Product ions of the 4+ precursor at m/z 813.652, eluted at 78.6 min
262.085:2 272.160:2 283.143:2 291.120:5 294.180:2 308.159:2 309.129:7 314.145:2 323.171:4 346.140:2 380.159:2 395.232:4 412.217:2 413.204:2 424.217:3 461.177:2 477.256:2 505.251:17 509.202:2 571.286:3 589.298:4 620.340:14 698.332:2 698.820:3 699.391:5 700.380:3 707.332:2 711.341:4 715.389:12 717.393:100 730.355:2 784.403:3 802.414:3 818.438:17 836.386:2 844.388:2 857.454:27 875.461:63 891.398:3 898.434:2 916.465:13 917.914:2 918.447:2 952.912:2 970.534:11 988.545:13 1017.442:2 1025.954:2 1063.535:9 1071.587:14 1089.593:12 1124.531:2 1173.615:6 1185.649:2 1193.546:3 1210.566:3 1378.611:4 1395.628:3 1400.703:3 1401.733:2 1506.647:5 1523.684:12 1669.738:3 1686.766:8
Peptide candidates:
1. GNHPVPISNFM(+15.99)NAQYFSEITLGTPPQTFK	99%
Monoisotopic mass: 3250.5757 Da
Bonds covered: 17 of 28
Taxon: Sordaria macrospora
Observed mass: 3250.579 Da
Cleavage: one end was not made by the enzyme
Order not shown by the fragments: G1-H3, P4-V5, P6-I7, N12-A13, Q14-Y15, F16-I19, P25-Q26, F28-K29
Peak annotations: 294.180: y2; 395.232: y3; 620.340: y5; 717.393: y6; 818.438: y7; 875.461: y8; 988.545: y9; 1089.593: y10; 309.129: b3; 505.251: b5; 715.389: b7; 802.414: b8; 916.465: b9; 1063.535: b10; 1210.566: b11; 698.332: b13²⁺; 1686.766: b15; 857.454: y8-H2O; 970.534: y9-H2O; 1071.587: y10-H2O; 1185.649: y11-NH3; 1401.733: y13-NH3; 291.120: b3-H2O; 784.403: b8-H2O; 1193.546: b11-NH3; 1378.611: b13-NH3; 1669.738: b15-NH3; 477.256: a5; 262.085: int M(+15.99)N; 272.160: int TLG; 314.145: int NAQ; 323.171: int PPQ; 412.217: int PISN; 424.217: int TPPQ; 571.286: int PPQTF

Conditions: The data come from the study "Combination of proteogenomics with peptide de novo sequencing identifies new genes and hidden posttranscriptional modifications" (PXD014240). The sample was obtained from Sordaria macrospora. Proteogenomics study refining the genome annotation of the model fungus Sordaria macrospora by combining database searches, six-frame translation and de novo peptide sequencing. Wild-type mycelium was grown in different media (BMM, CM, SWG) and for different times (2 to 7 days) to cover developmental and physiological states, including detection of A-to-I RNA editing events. Experimental condition: strain: R19027 (wild type); genotype: wild type; genome: PRJNA391581; material: mycelium; time: 7 days; medium: BMM liquid medium; method: trypsin digestion, pH 8. Protease used: trypsin.